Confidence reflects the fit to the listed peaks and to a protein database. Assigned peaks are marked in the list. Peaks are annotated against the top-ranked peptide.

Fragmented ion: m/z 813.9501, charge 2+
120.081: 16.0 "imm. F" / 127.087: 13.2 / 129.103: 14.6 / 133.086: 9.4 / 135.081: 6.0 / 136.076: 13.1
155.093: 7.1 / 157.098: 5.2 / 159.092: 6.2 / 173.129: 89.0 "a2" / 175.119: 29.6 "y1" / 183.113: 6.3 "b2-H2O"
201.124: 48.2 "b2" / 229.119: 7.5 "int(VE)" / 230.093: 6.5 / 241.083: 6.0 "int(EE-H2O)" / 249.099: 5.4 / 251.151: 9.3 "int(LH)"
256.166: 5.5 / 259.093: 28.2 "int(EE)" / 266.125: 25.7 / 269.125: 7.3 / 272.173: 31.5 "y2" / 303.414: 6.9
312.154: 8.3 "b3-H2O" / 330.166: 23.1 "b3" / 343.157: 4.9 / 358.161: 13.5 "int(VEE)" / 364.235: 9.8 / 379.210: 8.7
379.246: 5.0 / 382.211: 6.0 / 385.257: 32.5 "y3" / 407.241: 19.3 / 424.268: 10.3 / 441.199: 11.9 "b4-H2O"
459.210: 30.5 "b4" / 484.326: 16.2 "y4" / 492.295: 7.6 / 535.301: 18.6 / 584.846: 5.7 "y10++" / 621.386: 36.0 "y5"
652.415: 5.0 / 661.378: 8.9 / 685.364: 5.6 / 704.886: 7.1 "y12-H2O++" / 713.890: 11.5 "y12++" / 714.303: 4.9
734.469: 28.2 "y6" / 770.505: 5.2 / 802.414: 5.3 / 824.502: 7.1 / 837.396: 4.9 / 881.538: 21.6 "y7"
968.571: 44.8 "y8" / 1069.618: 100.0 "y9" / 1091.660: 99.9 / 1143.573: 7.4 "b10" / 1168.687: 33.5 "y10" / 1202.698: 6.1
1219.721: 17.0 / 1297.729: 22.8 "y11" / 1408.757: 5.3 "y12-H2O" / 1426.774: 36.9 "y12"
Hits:
1. TVEEVTSFLHVLPR (confidence 0.99)
PTMs: none
Precursor error: +4.9 ppm
Bond coverage: 12 of 13
Protein: Proline--tRNA ligase (proS, A0A0S4KUS5)
Position in protein: 262-275
Protein's organism: Candidatus Nitrospira
Stretches of unproven order: T1-V2

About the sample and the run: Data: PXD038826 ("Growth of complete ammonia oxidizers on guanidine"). Organism(s): Candidatus Nitrospira inopinata. Proteomics of the comammox bacterium Nitrospira inopinata grown on guanidine or ammonium as sole substrate. The design compares protein expression between the two substrate treatments, with replicate cultures. The protein sample was treated with trypsin for digestion. The measurements used Q Exactive HF as the mass spectrometer and HCD for fragmentation.